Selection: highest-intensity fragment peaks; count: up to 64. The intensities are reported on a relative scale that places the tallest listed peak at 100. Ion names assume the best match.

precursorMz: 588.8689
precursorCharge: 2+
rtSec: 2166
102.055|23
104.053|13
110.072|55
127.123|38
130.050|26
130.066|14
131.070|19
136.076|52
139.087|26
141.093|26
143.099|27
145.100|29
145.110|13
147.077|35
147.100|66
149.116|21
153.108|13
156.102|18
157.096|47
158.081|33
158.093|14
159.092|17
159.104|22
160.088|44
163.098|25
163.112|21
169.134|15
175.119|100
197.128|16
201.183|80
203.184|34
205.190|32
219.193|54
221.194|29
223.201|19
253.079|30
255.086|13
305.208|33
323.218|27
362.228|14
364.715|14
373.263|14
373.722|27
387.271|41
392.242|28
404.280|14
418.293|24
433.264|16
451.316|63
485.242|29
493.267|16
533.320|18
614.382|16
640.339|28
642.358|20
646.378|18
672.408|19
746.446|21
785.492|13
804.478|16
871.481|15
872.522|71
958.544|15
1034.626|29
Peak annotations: 175.119: y1; 373.263: y3; 672.408: y6; 785.492: y7; 392.242: b1; 804.478: b5; 158.093: y1-NH3; 102.055: immonium E
Likeliest peptide: (itraq8)-SIGLEVVR
Posterior probability: 50%
Close rivals: other [50%]

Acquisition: Sample: Penaeus vannamei. Sample details: material: hepatopancreas; treatment: white spot syndrome virus infection; time: 12 h post infection. Proteolytic enzyme: trypsin. The experiment used Q Exactive HF as its mass spectrometer.